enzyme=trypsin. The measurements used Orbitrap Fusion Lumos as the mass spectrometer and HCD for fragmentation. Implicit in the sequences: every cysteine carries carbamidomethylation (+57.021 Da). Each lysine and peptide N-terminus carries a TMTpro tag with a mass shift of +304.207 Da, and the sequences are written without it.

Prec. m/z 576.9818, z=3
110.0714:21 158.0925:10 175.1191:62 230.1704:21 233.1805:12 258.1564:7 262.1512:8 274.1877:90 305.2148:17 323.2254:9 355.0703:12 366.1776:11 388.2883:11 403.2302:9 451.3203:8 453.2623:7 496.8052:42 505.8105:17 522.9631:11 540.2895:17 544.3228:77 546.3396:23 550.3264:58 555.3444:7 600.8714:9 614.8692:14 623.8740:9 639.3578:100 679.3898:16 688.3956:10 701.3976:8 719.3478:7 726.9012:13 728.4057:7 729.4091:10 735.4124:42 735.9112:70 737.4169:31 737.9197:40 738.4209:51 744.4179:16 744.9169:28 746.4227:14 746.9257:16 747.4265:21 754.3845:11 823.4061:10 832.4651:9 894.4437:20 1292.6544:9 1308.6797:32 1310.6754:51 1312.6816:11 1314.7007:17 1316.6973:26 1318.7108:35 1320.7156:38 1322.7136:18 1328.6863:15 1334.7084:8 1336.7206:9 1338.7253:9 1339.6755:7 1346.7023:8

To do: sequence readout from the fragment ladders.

Precursor: m/z 576.9818; charge: 3+; neutral mass: 1727.924 Da.

The y ladder begins at 19.018 (water plus a proton) and is read from the C-terminus:
y1 175.1191: +156.1013 = R
y2 274.1877: +99.0686 = V
y3 403.2302: +129.0425 = E
y4 540.2895: +137.0593 = H
y5 639.3578: +99.0683 = V
y6 754.3845: +115.0267 = D
MH+ minus the last y ion: 974.55 = residues left unassigned

From these steps alone: (974.55 Da)DVHEVR.

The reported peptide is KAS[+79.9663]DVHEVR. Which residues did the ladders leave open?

974.55 = [+304.2071]-K[+304.2071]AS[+79.9663] (calculated 974.545)
Peptide mass: 1727.922 Da (calculated).

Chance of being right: 99%
Peak identities:
* 110.0714 = immonium H
* 158.0925 = y1-NH3
* 175.1191 = y1
* 274.1877 = y2
* 305.2148 = cleaved tag
* 366.1776 = int(VHE)
* 403.2302 = y3
* 496.8052 = b4-H3PO4++
* 540.2895 = y4
* 544.3228 = parent-H3PO4+++
* 546.3396 = b5-H3PO4++
* 614.8692 = b6-H3PO4++
* 639.3578 = y5
* 679.3898 = b7-H3PO4++
* 754.3845 = y6
* 823.4061 = y7-H3PO4
* 894.4437 = y8-H3PO4